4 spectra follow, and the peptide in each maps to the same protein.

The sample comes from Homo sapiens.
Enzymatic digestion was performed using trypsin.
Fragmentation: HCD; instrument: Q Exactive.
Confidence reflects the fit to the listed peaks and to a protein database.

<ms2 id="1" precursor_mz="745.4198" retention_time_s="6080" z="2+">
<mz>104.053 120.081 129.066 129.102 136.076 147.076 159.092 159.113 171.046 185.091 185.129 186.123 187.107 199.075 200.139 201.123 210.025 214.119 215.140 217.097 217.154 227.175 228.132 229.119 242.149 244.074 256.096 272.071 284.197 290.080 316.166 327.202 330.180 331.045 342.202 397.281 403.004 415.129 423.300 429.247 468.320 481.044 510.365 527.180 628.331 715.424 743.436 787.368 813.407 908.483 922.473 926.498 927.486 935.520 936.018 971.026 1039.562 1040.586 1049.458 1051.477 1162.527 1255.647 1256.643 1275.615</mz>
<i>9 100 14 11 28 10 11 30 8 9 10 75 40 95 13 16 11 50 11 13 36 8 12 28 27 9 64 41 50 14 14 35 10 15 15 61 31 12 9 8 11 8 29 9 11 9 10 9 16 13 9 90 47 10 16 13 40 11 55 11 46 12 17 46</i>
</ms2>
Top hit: LDIQGTGQLLFSVV
Estimated probability: 99%
Other possibilities: none found
Peak labels:
217.154 → y2
229.119 → b2
342.202 → b3
628.331 → b6
813.407 → b8
926.498 → b9
1039.562 → b10
908.483 → b9-H2O
1255.647 → b12-H2O
1256.643 → b12-NH3
201.123 → a2
120.081 → imm(F)

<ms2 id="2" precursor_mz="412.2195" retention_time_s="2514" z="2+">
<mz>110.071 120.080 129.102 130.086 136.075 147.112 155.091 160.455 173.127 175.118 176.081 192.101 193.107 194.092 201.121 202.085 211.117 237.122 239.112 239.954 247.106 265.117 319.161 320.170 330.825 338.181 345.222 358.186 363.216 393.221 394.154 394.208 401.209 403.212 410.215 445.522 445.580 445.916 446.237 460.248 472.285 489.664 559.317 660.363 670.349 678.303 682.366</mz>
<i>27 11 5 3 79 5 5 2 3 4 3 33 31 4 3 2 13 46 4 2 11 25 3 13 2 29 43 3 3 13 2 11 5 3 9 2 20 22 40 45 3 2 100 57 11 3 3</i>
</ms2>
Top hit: YTVDLGR
Estimated probability: 98%
Other possibilities: none found
Peak labels:
175.118 → y1
345.222 → y3
460.248 → y4
559.317 → y5
660.363 → y6
265.117 → b2
247.106 → b2-H2O
237.122 → a2
403.212 → precursor-H2O 2+
173.127 → internal TV-CO
201.121 → internal TV
136.075 → imm(Y)

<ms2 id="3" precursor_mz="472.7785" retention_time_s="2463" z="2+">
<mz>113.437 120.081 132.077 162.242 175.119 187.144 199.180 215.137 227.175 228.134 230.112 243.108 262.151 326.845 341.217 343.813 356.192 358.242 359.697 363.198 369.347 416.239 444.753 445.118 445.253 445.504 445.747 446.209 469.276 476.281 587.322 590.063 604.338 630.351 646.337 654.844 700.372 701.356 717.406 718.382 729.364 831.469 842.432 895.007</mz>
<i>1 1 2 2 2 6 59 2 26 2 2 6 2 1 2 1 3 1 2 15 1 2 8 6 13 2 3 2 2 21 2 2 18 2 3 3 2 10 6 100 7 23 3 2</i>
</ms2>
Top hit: ILNQLTSR
Estimated probability: 99%
Other possibilities: none found
Peak labels:
175.119 → y1
262.151 → y2
363.198 → y3
476.281 → y4
604.338 → y5
718.382 → y6
359.697 → y6 2+
831.469 → y7
416.239 → y7 2+
227.175 → b2
341.217 → b3
469.276 → b4
587.322 → y5-NH3
700.372 → y6-H2O
701.356 → y6-NH3
199.180 → a2
187.144 → internal LT-CO
215.137 → internal LT
228.134 → internal LN
243.108 → internal NQ
356.192 → internal LNQ

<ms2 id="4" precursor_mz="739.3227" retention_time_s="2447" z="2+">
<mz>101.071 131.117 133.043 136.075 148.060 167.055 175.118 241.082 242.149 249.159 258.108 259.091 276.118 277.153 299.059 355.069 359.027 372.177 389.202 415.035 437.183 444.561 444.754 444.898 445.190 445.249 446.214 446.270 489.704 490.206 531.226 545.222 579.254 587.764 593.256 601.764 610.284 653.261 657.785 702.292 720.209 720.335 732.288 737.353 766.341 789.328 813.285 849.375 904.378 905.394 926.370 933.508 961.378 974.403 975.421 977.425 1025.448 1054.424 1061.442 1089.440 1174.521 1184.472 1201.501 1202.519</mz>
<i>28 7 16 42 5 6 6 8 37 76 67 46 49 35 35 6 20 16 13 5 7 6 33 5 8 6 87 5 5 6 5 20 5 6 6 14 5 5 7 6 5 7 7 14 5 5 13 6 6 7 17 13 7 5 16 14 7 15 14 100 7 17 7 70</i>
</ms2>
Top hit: YLC[Carbamidomethyl]GAHSDGQLQE
Estimated probability: 99%
Other possibilities: none found
Peak labels:
148.060 → y1
276.118 → y2
389.202 → y3
657.785 → y12 2+
277.153 → b2
437.183 → b3
702.292 → b6
789.328 → b7
961.378 → b9
1089.440 → b10
545.222 → b10 2+
1202.519 → b11
601.764 → b11 2+
258.108 → y2-H2O
259.091 → y2-NH3
372.177 → y3-NH3
593.256 → b11-NH3 2+
249.159 → a2
1061.442 → a10
1174.521 → a11
242.149 → internal QL
101.071 → imm(Q)
133.043 → imm(C(cam))
136.075 → imm(Y)

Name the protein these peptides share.
Polymeric immunoglobulin receptor (PIGR, P01833).

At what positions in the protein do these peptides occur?
YTVDLGR (140-146), LDIQGTGQLLFSVV (193-206), YLCGAHSDGQLQE (323-335), ILNQLTSR (427-434).

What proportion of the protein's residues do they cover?
A total of 42 of 764 residues (5%).